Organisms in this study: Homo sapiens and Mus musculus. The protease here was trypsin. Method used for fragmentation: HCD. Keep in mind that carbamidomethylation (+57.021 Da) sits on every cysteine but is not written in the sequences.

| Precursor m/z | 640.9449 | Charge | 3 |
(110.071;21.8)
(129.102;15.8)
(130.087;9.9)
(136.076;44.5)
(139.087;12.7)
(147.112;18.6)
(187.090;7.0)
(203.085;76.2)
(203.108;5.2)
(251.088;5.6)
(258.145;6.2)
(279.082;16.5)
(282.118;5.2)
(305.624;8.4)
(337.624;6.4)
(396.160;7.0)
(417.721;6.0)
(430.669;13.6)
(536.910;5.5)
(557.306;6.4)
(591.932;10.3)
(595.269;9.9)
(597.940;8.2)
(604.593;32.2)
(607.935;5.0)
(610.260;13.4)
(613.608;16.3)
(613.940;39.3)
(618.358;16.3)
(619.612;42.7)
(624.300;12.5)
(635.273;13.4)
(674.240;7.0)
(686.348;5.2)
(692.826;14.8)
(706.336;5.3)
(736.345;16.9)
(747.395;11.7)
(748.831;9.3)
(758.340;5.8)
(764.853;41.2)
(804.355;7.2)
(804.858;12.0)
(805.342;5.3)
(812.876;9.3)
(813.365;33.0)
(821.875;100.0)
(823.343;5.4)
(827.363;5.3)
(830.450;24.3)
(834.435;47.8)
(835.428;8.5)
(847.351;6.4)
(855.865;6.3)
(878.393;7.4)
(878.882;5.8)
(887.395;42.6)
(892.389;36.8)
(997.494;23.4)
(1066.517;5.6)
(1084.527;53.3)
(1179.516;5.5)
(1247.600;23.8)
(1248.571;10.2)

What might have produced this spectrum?
M(+15.99)MNGSHYSYSESRVEK (0.95) or MM(+15.99)NGSHYSYSESRVEK (0.05)

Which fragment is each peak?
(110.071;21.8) immonium H
(129.102;15.8) y1-18
(130.087;9.9) y1-17
(136.076;44.5) immonium Y
(139.087;12.7) unknown
(147.112;18.6) y1
(187.090;7.0) unknown
(203.085;76.2) unknown
(203.108;5.2) unknown
(251.088;5.6) a2
(258.145;6.2) y2-18
(279.082;16.5) b2
(282.118;5.2) internal GSH
(305.624;8.4) unknown
(337.624;6.4) b6(2+)
(396.160;7.0) internal NGSH
(417.721;6.0) y7(2+)
(430.669;13.6) unknown
(536.910;5.5) unknown
(557.306;6.4) unknown
(591.932;10.3) y15(3+)
(595.269;9.9) unknown
(597.940;8.2) unknown
(604.593;32.2) unknown
(607.935;5.0) unknown
(610.260;13.4) unknown
(613.608;16.3) unknown
(613.940;39.3) unknown
(618.358;16.3) y5
(619.612;42.7) precursor-64(3+)
(624.300;12.5) y10(2+)
(635.273;13.4) precursor-17(3+)
(674.240;7.0) b6
(686.348;5.2) unknown
(692.826;14.8) y11(2+)
(706.336;5.3) unknown
(736.345;16.9) y12(2+)
(747.395;11.7) y6
(748.831;9.3) unknown
(758.340;5.8) unknown
(764.853;41.2) y13(2+)
(804.355;7.2) unknown
(804.858;12.0) unknown
(805.342;5.3) unknown
(812.876;9.3) y14-18(2+)
(813.365;33.0) y14-17(2+)
(821.875;100.0) y14(2+)
(823.343;5.4) b14(2+)
(827.363;5.3) unknown
(830.450;24.3) unknown
(834.435;47.8) y7
(835.428;8.5) unknown
(847.351;6.4) unknown
(855.865;6.3) unknown
(878.393;7.4) y15-18(2+)
(878.882;5.8) y15-17(2+)
(887.395;42.6) y15(2+)
(892.389;36.8) unknown
(997.494;23.4) y8
(1066.517;5.6) y9-18
(1084.527;53.3) y9
(1179.516;5.5) unknown
(1247.600;23.8) y10
(1248.571;10.2) unknown